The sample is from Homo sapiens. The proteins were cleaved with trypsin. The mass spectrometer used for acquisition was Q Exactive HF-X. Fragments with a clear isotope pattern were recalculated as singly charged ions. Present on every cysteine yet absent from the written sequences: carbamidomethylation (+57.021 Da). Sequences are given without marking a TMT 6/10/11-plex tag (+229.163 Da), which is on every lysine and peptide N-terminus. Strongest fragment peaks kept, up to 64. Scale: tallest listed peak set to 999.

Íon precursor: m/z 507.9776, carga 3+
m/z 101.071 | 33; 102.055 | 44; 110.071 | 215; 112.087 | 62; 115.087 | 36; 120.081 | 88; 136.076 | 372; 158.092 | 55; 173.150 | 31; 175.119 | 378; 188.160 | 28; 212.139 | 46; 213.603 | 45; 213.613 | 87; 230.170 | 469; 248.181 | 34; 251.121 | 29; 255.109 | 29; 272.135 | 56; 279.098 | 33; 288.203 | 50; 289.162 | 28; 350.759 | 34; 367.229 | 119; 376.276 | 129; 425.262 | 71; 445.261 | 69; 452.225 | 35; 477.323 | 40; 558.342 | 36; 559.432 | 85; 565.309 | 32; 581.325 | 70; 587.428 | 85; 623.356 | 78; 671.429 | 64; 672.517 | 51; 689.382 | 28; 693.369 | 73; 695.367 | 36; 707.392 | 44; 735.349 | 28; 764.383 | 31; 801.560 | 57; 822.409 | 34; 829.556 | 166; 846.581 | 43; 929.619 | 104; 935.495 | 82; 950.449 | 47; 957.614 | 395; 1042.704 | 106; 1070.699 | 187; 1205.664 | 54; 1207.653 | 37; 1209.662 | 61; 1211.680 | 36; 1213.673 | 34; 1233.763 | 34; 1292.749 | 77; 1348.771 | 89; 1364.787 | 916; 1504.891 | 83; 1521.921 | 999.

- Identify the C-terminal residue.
  R, that is, arginine.

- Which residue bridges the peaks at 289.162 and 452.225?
  Observed difference: 163.063. Matching residue: tyrosine (Y). Residue mass: 163.063.

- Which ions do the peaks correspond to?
  175.119 (y1+), 289.162 (y2+), 452.225 (y3+), 565.309 (y4+), 693.369 (y5+), 822.409 (y6+), 935.495 (y7+), 587.428 (b1+), 350.759 (b2++), 829.556 (b3+), 957.614 (b4+), 1070.699 (b5+), 1233.763 (b6+), 158.092 (y1-NH3+), 272.135 (y2-NH3+), 559.432 (a1+), 672.517 (a2+), 801.560 (a3+), 929.619 (a4+), 1042.704 (a5+), 1521.921 (parent+), 101.071 (immonium Q), 102.055 (immonium E), 112.087 (immonium R-NH3), 136.076 (immonium Y), 230.170 (intact tag)

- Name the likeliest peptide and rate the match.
  KLEQLYNR (99%)

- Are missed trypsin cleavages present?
  1, after K1.

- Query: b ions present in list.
  b1, b2, b3, b4, b5 and b6.